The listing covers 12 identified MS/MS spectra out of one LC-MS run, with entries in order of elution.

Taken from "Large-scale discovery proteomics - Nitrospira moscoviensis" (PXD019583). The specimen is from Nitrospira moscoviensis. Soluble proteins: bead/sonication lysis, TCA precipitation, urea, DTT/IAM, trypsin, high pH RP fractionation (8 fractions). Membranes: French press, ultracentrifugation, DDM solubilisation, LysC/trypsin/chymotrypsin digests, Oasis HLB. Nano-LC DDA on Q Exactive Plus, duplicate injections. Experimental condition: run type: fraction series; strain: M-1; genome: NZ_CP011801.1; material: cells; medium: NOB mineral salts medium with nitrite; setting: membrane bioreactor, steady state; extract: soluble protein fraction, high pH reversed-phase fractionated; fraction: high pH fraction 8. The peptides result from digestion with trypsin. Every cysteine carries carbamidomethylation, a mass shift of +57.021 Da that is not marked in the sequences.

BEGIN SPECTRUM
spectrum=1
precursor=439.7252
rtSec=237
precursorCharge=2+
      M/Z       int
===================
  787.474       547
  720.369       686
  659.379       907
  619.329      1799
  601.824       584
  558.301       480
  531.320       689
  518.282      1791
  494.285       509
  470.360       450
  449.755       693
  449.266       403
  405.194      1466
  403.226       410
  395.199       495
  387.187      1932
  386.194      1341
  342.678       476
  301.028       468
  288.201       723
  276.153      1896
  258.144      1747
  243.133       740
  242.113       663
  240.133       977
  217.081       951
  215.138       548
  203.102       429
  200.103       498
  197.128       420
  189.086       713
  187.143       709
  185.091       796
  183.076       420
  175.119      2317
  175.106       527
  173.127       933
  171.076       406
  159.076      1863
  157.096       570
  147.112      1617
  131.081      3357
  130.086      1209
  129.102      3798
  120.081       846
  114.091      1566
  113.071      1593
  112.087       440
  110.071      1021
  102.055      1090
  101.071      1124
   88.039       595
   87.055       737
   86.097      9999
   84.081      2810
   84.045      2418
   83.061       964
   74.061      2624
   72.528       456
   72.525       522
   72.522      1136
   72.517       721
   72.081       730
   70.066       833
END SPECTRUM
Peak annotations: 86.097 [imm(L/I)] | 129.102 [y1-H2O] | 131.081 [a2] | 84.081 [imm(K-NH3)] | 74.061 [imm(T)] | 84.045 [imm(E-H2O)] | 387.187 [y3-H2O] | 276.153 [y2] | 159.076 [b2] | 619.329 [y5] | 518.282 [y4] | 258.144 [y2-H2O] | 147.112 [y1] | 405.194 [y3] | 130.086 [y1-NH3] | 102.055 [imm(E)] | 720.369 [y6] | 242.113 [b3-H2O] | 395.199 [y7-H2O++]
Best hit: ASTTIEEK - 99%
Mass error: -3.9 ppm

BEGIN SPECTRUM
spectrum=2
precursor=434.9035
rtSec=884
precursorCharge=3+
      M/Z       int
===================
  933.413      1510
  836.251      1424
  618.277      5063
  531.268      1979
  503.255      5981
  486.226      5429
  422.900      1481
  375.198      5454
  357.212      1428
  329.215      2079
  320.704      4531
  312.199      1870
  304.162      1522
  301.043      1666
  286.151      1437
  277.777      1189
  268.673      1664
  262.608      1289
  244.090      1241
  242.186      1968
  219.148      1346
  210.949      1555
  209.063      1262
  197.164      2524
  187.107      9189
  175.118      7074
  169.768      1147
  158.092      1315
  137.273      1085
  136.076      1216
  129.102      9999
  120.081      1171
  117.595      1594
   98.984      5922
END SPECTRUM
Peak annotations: 175.118 [y1] | 503.255 [y4] | 375.198 [y3] | 486.226 [y4-NH3] | 618.277 [y5] | 531.268 [y9++] | 242.186 [b2] | 304.162 [y2] | 933.413 [y8] | 286.151 [y2-H2O] | 357.212 [internal-IKD] | 158.092 [y1-NH3] | 244.090 [internal-DQ]
Best hit: KIKDSLDQAER - 99%
Mass error: -4.0 ppm

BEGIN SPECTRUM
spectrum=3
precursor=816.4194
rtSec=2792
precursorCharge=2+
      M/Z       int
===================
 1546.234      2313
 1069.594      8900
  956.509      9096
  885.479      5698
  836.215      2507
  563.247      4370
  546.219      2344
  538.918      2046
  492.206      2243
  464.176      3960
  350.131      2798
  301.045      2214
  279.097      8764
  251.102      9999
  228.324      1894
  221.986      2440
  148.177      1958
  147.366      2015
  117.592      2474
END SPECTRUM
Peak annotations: 251.102 [a2] | 956.509 [y9] | 1069.594 [y10] | 279.097 [b2] | 885.479 [y8] | 563.247 [b5] | 464.176 [b4] | 350.131 [b3] | 546.219 [b5-NH3]
Best hit: DYANVIAPVRADEAK - 90%
Mass error: -4.4 ppm

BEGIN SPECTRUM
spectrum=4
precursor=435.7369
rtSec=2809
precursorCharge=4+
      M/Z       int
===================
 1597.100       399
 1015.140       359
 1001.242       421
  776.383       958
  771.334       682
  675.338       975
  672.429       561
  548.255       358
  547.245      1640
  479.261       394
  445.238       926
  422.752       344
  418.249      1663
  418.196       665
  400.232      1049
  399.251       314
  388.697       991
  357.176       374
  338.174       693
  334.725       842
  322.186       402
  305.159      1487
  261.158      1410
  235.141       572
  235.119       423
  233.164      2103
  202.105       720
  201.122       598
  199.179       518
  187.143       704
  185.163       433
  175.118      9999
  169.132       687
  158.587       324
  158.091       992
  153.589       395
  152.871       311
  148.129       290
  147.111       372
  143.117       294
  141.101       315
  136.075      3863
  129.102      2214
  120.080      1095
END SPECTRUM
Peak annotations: 175.118 [y1] | 136.075 [imm(Y)] | 547.245 [y5] | 120.080 [imm(F)] | 158.091 [y1-NH3] | 388.697 [y7++] | 675.338 [y6] | 776.383 [y7] | 445.238 [y8++] | 338.174 [y6++]
Best hit: FKAEIYVLTKEEGGR - 90%
Mass error: -4.0 ppm

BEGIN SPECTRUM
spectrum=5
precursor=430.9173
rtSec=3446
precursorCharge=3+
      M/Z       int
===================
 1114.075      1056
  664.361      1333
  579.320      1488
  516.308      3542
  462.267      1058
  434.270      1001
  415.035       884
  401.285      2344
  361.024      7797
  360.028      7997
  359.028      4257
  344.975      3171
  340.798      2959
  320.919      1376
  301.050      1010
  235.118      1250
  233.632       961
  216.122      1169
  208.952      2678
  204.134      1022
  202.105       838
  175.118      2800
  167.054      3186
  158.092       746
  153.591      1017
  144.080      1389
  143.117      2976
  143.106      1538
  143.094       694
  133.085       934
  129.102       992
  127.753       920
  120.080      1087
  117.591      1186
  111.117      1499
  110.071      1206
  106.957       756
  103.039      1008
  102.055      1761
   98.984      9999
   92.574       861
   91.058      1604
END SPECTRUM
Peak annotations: 516.308 [y4] | 175.118 [y1] | 401.285 [y3] | 102.055 [imm(E)] | 462.267 [b4] | 158.092 [y1-NH3]
Best hit: KGYIAEIDLIR - 90%
Mass error: -3.3 ppm

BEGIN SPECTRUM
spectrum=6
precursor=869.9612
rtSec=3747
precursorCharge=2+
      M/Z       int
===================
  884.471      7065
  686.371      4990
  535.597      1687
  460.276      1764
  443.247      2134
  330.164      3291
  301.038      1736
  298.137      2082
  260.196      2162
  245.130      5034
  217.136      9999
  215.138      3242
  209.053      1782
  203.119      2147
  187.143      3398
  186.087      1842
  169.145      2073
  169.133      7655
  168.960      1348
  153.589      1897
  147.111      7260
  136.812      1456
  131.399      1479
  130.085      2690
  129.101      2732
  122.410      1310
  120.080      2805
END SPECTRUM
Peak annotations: 147.111 [y1] | 884.471 [y8] | 686.371 [y6] | 187.143 [a2] | 330.164 [internal-TLD] | 215.138 [b2] | 129.101 [y1-H2O] | 130.085 [y1-NH3] | 443.247 [b4] | 298.137 [internal-PEA] | 460.276 [y4]
Best hit: LTLDVGQQPTPEALEK - 90%
Mass error: -4.0 ppm

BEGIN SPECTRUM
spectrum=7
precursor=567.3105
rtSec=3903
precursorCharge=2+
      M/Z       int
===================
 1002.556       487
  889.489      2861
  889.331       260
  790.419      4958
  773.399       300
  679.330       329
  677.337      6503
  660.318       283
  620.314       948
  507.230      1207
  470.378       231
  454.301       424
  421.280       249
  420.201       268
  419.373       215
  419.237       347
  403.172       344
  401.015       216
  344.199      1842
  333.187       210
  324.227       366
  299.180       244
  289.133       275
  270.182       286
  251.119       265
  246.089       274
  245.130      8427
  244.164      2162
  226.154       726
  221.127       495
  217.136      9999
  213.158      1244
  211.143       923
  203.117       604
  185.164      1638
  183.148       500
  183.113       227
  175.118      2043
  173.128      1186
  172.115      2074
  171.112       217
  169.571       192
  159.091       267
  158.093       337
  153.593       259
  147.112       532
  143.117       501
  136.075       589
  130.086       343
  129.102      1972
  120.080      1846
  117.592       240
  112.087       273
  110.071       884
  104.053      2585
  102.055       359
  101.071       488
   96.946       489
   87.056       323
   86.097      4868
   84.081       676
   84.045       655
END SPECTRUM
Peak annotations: 217.136 [a2] | 245.130 [b2] | 677.337 [y6] | 790.419 [y7] | 86.097 [imm(L/I)] | 889.489 [y8] | 104.053 [imm(M)] | 175.118 [y1] | 344.199 [b3] | 185.164 [internal-LV-CO] | 213.158 [internal-LV] | 507.230 [y4] | 620.314 [y5] | 143.117 [internal-LG-CO] | 403.172 [y3-NH3] | 158.093 [y1-NH3] | 87.056 [imm(N)] | 773.399 [y7-NH3] | 270.182 [internal-VLG] | 289.133 [y2-NH3] | 246.089 [internal-NM] | 112.087 [imm(R-NH3)] | 420.201 [y3] | 171.112 [internal-LG]
Best hit: MLVLGLSNMR - 99%
Mass error: -2.8 ppm

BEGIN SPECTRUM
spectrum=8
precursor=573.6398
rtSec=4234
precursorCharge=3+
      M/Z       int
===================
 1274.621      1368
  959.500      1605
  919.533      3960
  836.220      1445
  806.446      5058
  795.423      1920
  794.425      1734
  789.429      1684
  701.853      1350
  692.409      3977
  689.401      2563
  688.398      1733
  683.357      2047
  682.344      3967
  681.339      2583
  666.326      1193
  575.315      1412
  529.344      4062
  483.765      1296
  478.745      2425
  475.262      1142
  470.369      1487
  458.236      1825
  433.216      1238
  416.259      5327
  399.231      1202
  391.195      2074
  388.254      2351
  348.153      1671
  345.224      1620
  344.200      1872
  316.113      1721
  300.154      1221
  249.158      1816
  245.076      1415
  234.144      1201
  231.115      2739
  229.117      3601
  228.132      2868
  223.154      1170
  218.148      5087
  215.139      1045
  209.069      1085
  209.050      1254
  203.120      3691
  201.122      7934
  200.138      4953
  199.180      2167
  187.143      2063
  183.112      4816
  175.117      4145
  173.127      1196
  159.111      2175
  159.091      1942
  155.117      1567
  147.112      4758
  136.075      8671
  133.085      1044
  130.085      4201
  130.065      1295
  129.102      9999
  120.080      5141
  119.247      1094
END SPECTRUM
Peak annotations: 129.102 [y1-H2O] | 136.075 [imm(Y)] | 201.122 [y2-NH3] | 120.080 [imm(F)] | 218.148 [y2] | 200.138 [y2-H2O] | 147.112 [y1] | 130.085 [y1-NH3] | 478.745 [b8++] | 388.254 [y4] | 159.111 [y3++] | 348.153 [internal-FEA] | 701.853 [b12++] | 300.154 [internal-DLA] | 666.326 [b11++]
Best hit: KYDLALHDVFEAVAK - 90%
Mass error: -3.7 ppm

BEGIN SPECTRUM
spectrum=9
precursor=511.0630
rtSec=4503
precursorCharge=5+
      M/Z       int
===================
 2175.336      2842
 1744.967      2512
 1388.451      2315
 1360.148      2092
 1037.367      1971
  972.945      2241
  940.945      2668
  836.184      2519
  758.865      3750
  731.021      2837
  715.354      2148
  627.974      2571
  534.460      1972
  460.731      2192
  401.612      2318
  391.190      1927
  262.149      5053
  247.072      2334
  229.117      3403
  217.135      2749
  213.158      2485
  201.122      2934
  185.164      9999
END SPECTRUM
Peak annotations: 185.164 [a2] | 262.149 [y2] | 758.865 [y12++] | 229.117 [internal-DL] | 201.122 [internal-DL-CO] | 940.945 [y15++] | 213.158 [b2] | 247.072 [internal-MD] | 460.731 [y7++] | 391.190 [y3]
Best hit: VIMDLVLNHTSDRHPWFVESR - 90%
Mass error: -0.6 ppm

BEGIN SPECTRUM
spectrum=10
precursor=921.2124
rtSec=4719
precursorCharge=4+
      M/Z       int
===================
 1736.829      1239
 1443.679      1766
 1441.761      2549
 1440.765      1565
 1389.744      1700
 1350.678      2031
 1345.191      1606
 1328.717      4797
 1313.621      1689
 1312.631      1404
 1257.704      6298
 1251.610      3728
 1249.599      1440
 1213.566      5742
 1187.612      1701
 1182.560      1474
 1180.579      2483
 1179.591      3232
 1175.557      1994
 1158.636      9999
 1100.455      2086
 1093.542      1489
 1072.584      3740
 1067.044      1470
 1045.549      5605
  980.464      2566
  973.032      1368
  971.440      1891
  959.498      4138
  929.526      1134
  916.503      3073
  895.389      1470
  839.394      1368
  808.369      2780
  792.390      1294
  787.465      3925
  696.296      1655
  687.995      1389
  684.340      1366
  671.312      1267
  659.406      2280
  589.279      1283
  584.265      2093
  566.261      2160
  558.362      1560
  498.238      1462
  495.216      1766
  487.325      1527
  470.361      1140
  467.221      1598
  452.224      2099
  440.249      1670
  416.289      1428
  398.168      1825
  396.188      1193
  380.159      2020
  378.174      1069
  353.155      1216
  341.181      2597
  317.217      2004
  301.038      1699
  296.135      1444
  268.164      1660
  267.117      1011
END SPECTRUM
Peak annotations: 959.498 [y8] | 1072.584 [y9] | 452.224 [b5] | 1175.557 [b23++] | 1187.612 [y21++] | 1389.744 [y12] | 696.296 [b7] | 895.389 [b9] | 1067.044 [y19++] | 296.135 [b3] | 353.155 [b4]
Best hit: ASHGVDEAQVNTVQLTSHEAFAGFLLSCNRPVVK - 90%
Mass error: -4.5 ppm
Probable second peptide in the scan: GDAPTAAVLEEGATAAVGIK/2 at m/z 920.98, with 317.217 [y3] | 487.325 [y5] | 558.362 [y6] | 584.265 [b7] | 659.406 [y7] | 787.465 [y9] | 916.503 [y10] | 1045.549 [y11] | 1158.636 [y12] | 1182.560 [b13] | 1257.704 [y13]

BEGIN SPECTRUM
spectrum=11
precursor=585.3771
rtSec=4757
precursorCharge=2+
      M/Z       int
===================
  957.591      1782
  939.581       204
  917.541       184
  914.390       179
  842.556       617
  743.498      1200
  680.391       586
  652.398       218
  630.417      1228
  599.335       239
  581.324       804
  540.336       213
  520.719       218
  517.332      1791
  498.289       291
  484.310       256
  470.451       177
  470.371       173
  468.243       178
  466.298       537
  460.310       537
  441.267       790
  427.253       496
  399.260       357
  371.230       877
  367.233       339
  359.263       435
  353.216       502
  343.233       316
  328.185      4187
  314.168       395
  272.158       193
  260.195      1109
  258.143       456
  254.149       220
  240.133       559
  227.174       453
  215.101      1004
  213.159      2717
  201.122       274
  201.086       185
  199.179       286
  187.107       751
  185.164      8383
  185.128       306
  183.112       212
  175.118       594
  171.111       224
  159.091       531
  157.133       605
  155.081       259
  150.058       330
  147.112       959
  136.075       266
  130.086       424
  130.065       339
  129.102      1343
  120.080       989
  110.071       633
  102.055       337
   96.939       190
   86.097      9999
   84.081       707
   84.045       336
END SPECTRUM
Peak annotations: 86.097 [imm(L/I)] | 185.164 [a2] | 328.185 [b3] | 213.159 [b2] | 517.332 [y5] | 957.591 [y9] | 129.102 [y1-H2O] | 630.417 [y6] | 743.498 [y7] | 260.195 [y2] | 215.101 [internal-VD] | 147.112 [y1] | 371.230 [internal-LGTV] | 441.267 [internal-DVLL] | 187.107 [internal-VD-CO] | 84.081 [imm(K-NH3)] | 240.133 [internal-GTV-H2O] | 460.310 [y4] | 427.253 [b4] | 258.143 [internal-GTV] | 227.174 [internal-LL] | 359.263 [y3] | 130.086 [y1-NH3] | 314.168 [internal-VDV] | 399.260 [a4] | 199.179 [internal-LL-CO] | 201.122 [internal-TV] | 171.111 [internal-LG] | 254.149 [internal-LGT-H2O] | 540.336 [b5] | 183.112 [internal-TV-H2O] | 939.581 [y9-H2O] | 272.158 [internal-LGT]
Best hit: LVDVLLGTVIK - 99%
Mass error: -3.0 ppm

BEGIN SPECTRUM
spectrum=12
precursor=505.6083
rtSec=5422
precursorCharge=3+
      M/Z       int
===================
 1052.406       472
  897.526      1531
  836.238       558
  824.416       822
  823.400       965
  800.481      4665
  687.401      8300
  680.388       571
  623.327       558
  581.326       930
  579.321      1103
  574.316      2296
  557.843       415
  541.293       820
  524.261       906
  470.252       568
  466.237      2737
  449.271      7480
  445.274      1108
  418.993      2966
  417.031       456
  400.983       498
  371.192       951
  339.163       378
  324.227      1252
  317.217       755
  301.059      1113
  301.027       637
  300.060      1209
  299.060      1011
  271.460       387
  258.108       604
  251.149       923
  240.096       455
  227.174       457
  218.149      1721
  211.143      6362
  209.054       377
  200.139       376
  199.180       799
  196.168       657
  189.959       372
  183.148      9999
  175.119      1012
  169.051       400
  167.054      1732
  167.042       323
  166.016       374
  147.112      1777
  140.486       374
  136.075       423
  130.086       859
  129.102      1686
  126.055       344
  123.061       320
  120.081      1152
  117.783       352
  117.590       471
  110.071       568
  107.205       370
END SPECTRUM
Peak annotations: 466.237 [y4] | 120.081 [imm(F)] | 579.321 [y5] | 175.119 [y1] | 823.400 [b7] | 251.149 [b2] | 524.261 [b4] | 110.071 [imm(H)] | 623.327 [b5]
Best hit: HLLCVAELLGSFR - 90%
Mass error: -2.9 ppm